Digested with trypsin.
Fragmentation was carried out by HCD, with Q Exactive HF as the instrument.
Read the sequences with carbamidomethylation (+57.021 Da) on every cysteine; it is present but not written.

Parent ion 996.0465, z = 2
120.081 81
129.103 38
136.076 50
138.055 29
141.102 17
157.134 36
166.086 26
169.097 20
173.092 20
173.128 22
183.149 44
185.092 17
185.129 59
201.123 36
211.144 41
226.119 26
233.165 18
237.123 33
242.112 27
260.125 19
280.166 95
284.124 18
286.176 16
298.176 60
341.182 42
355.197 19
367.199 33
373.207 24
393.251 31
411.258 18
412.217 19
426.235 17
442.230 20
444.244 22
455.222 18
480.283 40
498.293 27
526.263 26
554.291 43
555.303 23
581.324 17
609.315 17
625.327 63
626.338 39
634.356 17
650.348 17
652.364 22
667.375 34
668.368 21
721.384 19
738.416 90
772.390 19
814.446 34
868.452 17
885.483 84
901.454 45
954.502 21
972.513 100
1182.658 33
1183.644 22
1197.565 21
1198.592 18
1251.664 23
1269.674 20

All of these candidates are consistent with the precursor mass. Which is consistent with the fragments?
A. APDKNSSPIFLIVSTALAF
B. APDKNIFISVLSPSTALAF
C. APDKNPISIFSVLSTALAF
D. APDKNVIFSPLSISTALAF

D fits best.

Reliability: 99%
Peak assignments: 972.51 (b9), 280.17 (int SPL-H2O), 738.42 (b7), 885.48 (b8), 120.08 (imm. F), 625.33 (b6), 298.18 (int SPL), 554.29 (int PDKNV), 341.18 (int PDK), 626.34 (b12-H2O^2), 667.38 (int PDKNVI), 1182.66 (b11), 237.12 (y2), 242.11 (int STA-H2O), 498.29 (int PLSIS), 166.09 (y1), 526.26 (b5), 373.21 (int ISTA), 1251.66 (b12-H2O), 954.50 (b9-H2O), 169.10 (b2), 1269.67 (b12), 721.38 (b7-NH3), 260.13 (int STA), 412.22 (b4), 455.22 (int PDKN), 284.12 (b3), 411.26 (int PLSI), 868.45 (b8-NH3), 609.32 (y6), 141.10 (a2), 286.18 (int TAL)